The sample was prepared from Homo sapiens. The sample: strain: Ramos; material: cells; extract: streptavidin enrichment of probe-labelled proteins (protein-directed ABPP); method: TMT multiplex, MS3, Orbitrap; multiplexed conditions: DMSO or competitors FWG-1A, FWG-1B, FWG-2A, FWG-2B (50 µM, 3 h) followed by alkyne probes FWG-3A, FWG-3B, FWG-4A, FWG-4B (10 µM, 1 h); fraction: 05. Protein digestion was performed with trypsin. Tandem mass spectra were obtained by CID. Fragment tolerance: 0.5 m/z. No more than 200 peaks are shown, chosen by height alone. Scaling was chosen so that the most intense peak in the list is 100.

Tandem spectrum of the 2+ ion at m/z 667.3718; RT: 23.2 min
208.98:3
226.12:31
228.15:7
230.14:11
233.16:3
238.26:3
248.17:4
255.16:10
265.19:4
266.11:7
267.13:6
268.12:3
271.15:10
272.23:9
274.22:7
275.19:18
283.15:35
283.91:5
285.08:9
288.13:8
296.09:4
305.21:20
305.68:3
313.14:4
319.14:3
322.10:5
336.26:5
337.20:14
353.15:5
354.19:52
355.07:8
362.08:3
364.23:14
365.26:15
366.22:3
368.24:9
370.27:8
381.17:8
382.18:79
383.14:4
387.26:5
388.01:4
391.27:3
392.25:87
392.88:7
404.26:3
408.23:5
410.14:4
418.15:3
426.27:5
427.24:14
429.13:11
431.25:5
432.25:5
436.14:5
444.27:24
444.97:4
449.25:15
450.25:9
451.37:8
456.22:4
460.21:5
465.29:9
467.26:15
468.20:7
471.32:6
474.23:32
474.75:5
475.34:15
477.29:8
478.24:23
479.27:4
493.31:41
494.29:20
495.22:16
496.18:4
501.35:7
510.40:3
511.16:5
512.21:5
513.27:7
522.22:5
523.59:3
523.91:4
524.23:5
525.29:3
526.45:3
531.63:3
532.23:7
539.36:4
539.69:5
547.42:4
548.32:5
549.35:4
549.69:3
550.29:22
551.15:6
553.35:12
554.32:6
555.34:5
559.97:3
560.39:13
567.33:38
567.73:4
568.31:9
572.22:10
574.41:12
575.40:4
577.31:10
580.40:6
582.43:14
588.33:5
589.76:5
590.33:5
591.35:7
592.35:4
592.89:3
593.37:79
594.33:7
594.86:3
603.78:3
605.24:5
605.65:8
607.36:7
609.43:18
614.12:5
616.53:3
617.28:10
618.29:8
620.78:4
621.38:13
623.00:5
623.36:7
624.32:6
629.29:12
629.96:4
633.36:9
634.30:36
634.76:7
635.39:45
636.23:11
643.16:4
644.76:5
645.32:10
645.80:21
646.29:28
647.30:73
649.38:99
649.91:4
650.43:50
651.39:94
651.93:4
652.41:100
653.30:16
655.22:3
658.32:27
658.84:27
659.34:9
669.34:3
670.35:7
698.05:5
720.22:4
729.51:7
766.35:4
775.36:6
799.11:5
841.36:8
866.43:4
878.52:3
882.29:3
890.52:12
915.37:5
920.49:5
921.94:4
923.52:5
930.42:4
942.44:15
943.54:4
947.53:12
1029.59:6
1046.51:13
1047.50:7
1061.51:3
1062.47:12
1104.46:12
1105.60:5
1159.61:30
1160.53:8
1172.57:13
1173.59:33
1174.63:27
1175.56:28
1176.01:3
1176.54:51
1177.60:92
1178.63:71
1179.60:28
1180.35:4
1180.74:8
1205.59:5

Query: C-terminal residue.
That is arginine (R).

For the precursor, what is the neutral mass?
1332.729 Da [(m/z − 1.00728) × 2].

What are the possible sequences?
[+304.2071]-STGDPQGVIR
Estimated confidence: 0.99

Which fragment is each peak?
288.13 -> y2; 387.26 -> y3; 444.27 -> y4; 572.22 -> y5; 841.36 -> y8; 942.44 -> y9; 392.25 -> b1; 493.31 -> b2; 550.29 -> b3; 890.52 -> b6; 947.53 -> b7; 1046.51 -> b8; 1159.61 -> b9; 271.15 -> y2-NH3; 427.24 -> y4-NH3; 647.30 -> b4-H2O; 364.23 -> a1; 465.29 -> a2; 658.32 -> prec-H2O++; 551.15 -> b3 13C; 943.54 -> y9 13C; 1047.50 -> b8 13C; 1160.53 -> b9 13C

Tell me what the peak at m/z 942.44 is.
m/z 942.44: y9, the last 9 residues (TGDPQGVIR), charge 1+.

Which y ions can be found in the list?
y2, y3, y4, y5, y8 and y9.